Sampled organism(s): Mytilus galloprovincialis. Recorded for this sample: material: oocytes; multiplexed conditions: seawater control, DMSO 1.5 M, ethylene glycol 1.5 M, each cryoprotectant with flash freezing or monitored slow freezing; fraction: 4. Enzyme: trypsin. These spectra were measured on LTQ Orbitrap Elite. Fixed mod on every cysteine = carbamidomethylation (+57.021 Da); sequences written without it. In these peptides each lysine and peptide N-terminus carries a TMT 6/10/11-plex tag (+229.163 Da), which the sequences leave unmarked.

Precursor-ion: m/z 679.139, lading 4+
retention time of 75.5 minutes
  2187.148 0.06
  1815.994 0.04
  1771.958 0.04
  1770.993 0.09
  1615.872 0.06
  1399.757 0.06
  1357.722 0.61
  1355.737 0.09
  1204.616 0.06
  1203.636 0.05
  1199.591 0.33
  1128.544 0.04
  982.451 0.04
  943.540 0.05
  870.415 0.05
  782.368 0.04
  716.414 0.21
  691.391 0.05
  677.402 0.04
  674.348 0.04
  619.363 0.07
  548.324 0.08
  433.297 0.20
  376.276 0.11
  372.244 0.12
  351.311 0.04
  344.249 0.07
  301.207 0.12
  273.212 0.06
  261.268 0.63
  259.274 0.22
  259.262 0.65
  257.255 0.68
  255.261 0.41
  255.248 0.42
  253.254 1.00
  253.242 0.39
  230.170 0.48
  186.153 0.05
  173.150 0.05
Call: AAPGGGDDKKADVGAPADGK (very likely)
Modified residues: only the fixed ones
Molecular formula: C106[13C]16H201N27[15N]4O37
Monoisotopic mass: 2712.5218 Da
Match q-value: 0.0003
Organism: Mytilus galloprovincialis
Observed mass: 2712.527 Da
Fragment assignments:
230.170  tag ion
273.212  a1+
301.207  b1+
344.249  a2+
372.244  b2+
376.276  y1+
433.297  y2+
548.324  y3+
619.363  y4+
716.414  y5+
870.415  b8+
943.540  y8+
1770.993  b12+